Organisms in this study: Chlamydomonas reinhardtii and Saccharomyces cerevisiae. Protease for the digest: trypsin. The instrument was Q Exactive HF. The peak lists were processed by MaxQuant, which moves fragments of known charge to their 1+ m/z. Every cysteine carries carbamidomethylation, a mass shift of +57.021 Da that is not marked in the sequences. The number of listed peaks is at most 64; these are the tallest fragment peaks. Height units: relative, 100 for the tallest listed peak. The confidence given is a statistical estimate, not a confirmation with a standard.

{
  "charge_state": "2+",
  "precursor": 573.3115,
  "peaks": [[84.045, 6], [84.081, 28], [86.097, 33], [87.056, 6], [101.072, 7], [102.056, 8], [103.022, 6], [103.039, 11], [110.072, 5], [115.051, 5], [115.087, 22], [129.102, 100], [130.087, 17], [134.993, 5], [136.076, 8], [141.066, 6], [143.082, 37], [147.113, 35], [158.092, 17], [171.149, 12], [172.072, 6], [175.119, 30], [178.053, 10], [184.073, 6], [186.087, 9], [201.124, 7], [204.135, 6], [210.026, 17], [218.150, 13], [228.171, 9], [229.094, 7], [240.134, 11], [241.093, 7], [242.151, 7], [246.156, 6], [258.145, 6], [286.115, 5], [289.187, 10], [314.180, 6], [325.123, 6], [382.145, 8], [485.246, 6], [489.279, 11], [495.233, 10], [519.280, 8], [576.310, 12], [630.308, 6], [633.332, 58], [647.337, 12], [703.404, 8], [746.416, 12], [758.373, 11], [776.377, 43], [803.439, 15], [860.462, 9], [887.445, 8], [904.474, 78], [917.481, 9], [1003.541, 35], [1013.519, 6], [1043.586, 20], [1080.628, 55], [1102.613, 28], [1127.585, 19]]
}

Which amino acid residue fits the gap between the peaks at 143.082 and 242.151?
They sit 99.069 apart, and that matches valine (V) (residue mass 99.068).

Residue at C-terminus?
The residue is lysine (K).

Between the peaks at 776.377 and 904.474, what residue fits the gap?
The residue mass of lysine (K) is 128.095, which matches the gap of 128.097.

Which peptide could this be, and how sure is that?
[Carbamyl]-VVKEQTEAAK (90%)

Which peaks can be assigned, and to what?
84.045 [imm. E-H2O], 84.081 [imm. K-NH3], 101.072 [imm. Q], 102.056 [imm. E], 115.087 [a1], 129.102 [y1-H2O], 130.087 [y1-NH3], 143.082 [b1], 147.113 [y1], 201.124 [y2-NH3], 218.150 [y2], 242.151 [b2], 289.187 [y3], 314.180 [b5^2+], 519.280 [y5], 630.308 [y6-NH3], 647.337 [y6], 758.373 [y7-H2O], 776.377 [y7], 887.445 [y8-NH3], 904.474 [y8], 1003.541 [y9]

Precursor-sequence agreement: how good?
The m/z calculates to 573.3117, so the error is -0.3 ppm.

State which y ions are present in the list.
y1, y2, y3, y5, y6, y7, y8 and y9.